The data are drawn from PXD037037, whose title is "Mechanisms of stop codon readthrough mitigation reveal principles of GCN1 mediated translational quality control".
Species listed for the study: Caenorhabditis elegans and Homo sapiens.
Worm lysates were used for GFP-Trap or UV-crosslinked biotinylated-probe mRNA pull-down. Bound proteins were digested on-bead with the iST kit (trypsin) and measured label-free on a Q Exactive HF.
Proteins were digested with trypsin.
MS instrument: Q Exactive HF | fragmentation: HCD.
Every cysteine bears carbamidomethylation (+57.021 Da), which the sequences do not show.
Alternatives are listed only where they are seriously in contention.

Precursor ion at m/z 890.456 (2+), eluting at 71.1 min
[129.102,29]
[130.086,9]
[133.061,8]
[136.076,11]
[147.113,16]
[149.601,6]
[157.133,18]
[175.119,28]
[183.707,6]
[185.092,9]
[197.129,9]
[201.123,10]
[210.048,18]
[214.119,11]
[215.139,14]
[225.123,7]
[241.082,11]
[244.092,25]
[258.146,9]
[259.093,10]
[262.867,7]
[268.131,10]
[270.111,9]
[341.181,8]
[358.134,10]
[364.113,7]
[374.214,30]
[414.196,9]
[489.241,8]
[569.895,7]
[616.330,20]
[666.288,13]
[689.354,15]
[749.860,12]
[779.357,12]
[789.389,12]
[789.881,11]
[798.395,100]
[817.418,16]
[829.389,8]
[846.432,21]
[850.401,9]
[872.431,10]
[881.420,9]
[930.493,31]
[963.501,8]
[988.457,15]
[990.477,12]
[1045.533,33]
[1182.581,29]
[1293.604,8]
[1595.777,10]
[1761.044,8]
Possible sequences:
#1 ALPSTQHDIQSLDAQR | secure
Modified residues: none
Theoretical neutral mass: 1778.8911 Da
Bond coverage: 10 of 15
Protein's organism: Caenorhabditis elegans
Order not shown by the fragments: A1-L2, S4-Q6, S11-L12, A14-Q15
Ions assigned:
ion	m/z
y_1	175.119
y_3	374.214
y_4	489.241
y_6	689.354
y_7	817.418
y_8	930.493
y_9	1045.533
y_10	1182.581
y_13^2+	749.860
y_14	1595.777
y_14^2+	798.395
b_8	850.401
b_9	963.501
y_11-17	1293.604
y_14-18^2+	789.389
y_14-17^2+	789.881
y_15-17^2+	846.432
a_2	157.133
internal PS	185.092
internal SL	201.123
internal PSTQ	414.196
internal PSTQHD	666.288